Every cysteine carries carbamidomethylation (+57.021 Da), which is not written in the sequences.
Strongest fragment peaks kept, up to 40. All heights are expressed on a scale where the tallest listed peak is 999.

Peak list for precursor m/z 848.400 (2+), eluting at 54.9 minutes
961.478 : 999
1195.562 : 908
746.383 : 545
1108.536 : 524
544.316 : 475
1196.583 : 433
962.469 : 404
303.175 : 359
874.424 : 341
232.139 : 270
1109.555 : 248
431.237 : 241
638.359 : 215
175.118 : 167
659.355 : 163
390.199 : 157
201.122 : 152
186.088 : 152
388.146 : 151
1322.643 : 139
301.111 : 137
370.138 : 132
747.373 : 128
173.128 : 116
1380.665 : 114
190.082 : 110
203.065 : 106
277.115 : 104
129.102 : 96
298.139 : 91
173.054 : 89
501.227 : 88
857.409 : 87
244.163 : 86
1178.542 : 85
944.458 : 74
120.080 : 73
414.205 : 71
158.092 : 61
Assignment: LSDGQSFSQSDLQAGR
Match probability: 99%
Next best: none
PTMs: none
Chemical formula: C69H110N22O28
Monoisotopic mass: 1694.7860 Da
Intensity explained: 75%
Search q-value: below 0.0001
Protein's organism: Rattus norvegicus
Order not shown by the fragments: L1-S2, G4-Q5
Identified fragments: 120.080 -> immonium F, 158.092 -> y1-NH3, 173.054 -> internal DG, 173.128 -> a2, 175.118 -> y1, 186.088 -> internal GQ, 201.122 -> b2, 203.065 -> internal SD, 232.139 -> y2, 298.139 -> b3-H2O, 301.111 -> internal DGQ, 303.175 -> y3, 388.146 -> internal SDGQ, 414.205 -> y4-NH3, 431.237 -> y4, 501.227 -> b5, 544.316 -> y5, 659.355 -> y6, 746.383 -> y7, 857.409 -> y8-NH3, 874.424 -> y8, 944.458 -> y9-NH3, 961.478 -> y9, 1108.536 -> y10, 1178.542 -> y11-NH3, 1195.562 -> y11, 1380.665 -> y13

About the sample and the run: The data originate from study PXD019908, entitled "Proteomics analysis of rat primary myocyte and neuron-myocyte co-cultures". In terms of species, the sample is from Rattus norvegicus. Proteolysis: trypsin. Source instrument: Q Exactive.